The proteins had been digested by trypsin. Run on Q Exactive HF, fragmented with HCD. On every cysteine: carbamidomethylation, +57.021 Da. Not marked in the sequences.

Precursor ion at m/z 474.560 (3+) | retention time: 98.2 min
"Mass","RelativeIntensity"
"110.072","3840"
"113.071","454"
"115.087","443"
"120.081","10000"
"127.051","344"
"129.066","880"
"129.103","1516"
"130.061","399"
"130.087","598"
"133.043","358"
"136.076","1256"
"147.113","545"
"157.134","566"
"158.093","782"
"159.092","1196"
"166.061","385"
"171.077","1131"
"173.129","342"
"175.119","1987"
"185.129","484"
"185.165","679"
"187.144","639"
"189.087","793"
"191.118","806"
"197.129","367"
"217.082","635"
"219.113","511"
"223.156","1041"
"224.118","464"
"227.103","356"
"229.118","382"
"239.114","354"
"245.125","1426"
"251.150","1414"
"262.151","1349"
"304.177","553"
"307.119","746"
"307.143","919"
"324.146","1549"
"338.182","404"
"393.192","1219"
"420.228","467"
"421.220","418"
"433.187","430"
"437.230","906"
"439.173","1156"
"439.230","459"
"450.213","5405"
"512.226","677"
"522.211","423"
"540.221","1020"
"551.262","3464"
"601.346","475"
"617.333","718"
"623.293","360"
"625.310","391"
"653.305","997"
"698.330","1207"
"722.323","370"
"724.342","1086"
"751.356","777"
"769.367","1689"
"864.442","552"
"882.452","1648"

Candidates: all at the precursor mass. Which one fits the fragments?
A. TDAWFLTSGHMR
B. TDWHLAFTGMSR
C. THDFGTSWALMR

B, i.e. TDWHLAFTGMSR. How many b and y ions does each candidate match? 2 for A, 12 for B and 3 for C.

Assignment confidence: confident
Annotation:
  110.07 imm(H)
  120.08 imm(F)
  157.13 int. LA-CO
  158.09 y1-NH3
  159.09 imm(W)
  175.12 y1
  185.13 int. LA
  189.09 a2
  191.12 int. AF-CO
  217.08 b2
  219.11 int. AF
  223.16 int. HL-CO
  245.13 y2-NH3
  251.15 int. HL
  262.15 y2
  324.15 int. WH
  393.19 y3
  433.19 y4-NH3
  437.23 int. WHL
  439.17 int. DWH
  450.21 y4
  512.23 a4
  522.21 b4-H2O
  540.22 b4
  551.26 y5
  625.31 a5
  653.31 b5
  698.33 y6
  724.34 b6
  751.36 y7-H2O
  769.37 y7
  864.44 y8-H2O
  882.45 y8